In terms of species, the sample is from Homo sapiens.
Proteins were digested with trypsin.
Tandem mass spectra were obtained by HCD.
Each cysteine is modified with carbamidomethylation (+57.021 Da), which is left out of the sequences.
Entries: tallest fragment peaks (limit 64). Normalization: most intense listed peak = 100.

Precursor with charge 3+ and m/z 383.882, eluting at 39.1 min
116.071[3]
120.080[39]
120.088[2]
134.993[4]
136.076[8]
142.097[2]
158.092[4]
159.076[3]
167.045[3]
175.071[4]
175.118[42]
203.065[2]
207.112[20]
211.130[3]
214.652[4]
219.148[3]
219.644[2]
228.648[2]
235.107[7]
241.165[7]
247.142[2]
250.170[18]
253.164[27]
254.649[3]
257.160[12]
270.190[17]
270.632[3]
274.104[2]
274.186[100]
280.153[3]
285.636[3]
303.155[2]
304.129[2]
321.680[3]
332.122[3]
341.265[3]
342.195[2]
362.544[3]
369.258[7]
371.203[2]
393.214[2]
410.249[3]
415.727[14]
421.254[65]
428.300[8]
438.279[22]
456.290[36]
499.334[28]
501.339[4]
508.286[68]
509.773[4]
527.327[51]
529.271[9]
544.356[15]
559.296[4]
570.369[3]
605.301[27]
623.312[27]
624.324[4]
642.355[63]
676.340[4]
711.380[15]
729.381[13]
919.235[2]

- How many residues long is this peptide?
  10 residues in total.

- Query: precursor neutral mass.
  From (m/z − 1.00728) × 3 we get 1148.624 Da.

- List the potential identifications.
  LRVSADSFVR (prob. 0.99)

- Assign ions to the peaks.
  175.118 = y1; 274.186 = y2; 421.254 = y3; 211.130 = y3++; 508.286 = y4; 254.649 = y4++; 623.312 = y5; 270.190 = b2; 369.258 = b3; 456.290 = b4; 228.648 = b4++; 527.327 = b5; 642.355 = b6; 321.680 = b6++; 729.381 = b7; 158.092 = y1-NH3; 257.160 = y2-NH3; 605.301 = y5-H2O; 303.155 = y5-H2O++; 676.340 = y6-H2O; 509.773 = y9-H2O++; 253.164 = b2-NH3; 438.279 = b4-H2O; 219.644 = b4-H2O++; 711.380 = b7-H2O; 341.265 = a3; 499.334 = a5; 159.076 = int SA; 175.071 = int DS-CO; 203.065 = int DS; 207.112 = int SF-CO; 219.148 = int FV-CO; 235.107 = int SF; 247.142 = int FV; 274.104 = int SAD; 120.080 = imm F

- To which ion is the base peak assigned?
  m/z 274.186 = y2; the last 2 residues (VR), charge 1+.

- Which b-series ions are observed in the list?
  b2, b3, b4, b5, b6 and b7.

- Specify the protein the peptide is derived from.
  DNA replication complex GINS protein PSF2 (GINS2, Q9Y248), residues 128 to 137.